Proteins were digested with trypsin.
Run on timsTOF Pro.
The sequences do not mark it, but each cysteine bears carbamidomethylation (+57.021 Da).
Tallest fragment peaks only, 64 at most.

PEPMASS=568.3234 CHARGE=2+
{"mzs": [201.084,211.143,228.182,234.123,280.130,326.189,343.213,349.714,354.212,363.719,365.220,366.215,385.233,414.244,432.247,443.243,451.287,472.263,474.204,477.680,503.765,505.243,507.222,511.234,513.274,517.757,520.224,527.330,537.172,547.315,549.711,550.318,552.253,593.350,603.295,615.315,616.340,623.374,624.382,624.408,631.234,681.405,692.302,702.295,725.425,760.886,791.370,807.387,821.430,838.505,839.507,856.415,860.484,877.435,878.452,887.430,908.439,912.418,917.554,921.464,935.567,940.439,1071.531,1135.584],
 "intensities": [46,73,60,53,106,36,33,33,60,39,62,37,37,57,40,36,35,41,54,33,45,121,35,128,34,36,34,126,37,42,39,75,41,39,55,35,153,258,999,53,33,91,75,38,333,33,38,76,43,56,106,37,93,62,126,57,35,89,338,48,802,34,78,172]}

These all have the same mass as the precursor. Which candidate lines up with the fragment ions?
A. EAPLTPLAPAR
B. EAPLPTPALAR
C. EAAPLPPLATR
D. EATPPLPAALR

It is A, EAPLTPLAPAR. How many b and y ions does each candidate match? 8 for A, 5 for B, 3 for C and 3 for D.

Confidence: 99%
Fragment assignments:
ion	m/z
y3	343.213
y4	414.244
y5	527.330
y6	624.382
y7	725.425
y8	838.505
y9	935.567
b2	201.084
y7-H2O^2	354.212
y9-H2O	917.554
b3-H2O	280.130
internal-PL	211.143